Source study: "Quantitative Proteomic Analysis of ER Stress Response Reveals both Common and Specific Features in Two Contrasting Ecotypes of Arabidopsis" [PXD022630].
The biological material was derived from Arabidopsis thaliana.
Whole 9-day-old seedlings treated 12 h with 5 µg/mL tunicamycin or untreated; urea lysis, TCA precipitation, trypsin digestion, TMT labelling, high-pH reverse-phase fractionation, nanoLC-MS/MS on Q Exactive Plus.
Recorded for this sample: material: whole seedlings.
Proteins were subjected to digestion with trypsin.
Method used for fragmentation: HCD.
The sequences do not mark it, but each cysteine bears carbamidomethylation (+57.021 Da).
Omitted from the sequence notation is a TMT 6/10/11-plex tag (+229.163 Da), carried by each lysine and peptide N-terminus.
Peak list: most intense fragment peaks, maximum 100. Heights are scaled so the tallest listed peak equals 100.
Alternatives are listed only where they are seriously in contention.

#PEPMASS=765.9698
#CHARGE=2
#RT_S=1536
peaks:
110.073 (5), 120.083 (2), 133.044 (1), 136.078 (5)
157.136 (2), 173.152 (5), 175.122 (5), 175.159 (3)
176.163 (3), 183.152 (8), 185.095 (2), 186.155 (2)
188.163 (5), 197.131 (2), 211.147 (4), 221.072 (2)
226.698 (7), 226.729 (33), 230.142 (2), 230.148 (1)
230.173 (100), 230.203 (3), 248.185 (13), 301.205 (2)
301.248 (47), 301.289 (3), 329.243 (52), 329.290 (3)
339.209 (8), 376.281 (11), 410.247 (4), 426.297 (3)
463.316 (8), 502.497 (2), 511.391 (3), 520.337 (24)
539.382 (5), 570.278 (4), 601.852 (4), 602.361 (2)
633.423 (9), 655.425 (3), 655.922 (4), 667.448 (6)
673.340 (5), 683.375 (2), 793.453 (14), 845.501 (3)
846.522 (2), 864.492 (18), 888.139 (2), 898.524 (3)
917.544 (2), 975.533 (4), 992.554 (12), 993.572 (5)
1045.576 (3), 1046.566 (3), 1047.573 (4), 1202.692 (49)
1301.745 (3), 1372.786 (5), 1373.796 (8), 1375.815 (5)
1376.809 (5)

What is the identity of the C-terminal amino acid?
Lysine, K.

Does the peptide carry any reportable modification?
No, nothing to report.

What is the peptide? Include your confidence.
{"VPIQACIGSK": "confident"}

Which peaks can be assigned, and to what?
133.044 (immonium C(cam)); 183.152 (internal PI-CO); 211.147 (internal PI); 230.173 (tag ion); 301.248 (a1); 329.243 (b1); 339.209 (internal PIQ); 376.281 (y1); 410.247 (internal PIQA); 426.297 (b2); 463.316 (y2); 511.391 (a3); 520.337 (y3); 539.382 (b3); 570.278 (internal PIQAC); 601.852 (y9 2+); 602.361 (y9 2+ isotope); 633.423 (y4); 667.448 (b4); 793.453 (y5); 864.492 (y6); 898.524 (b6); 975.533 (y7-NH3); 992.554 (y7); 993.572 (y7 isotope); 1202.692 (y9)

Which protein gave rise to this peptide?
Translation factor GUF1 homolog, chloroplastic (At5g08650, Q9FNM5), residues 608 to 617.

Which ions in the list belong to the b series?
b1, b2, b3, b4 and b6.

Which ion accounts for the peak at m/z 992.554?
The peak at m/z 992.554 belongs to y7, i.e. the last 7 residues (QACIGSK), charge 1+.

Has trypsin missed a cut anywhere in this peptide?
No missed sites.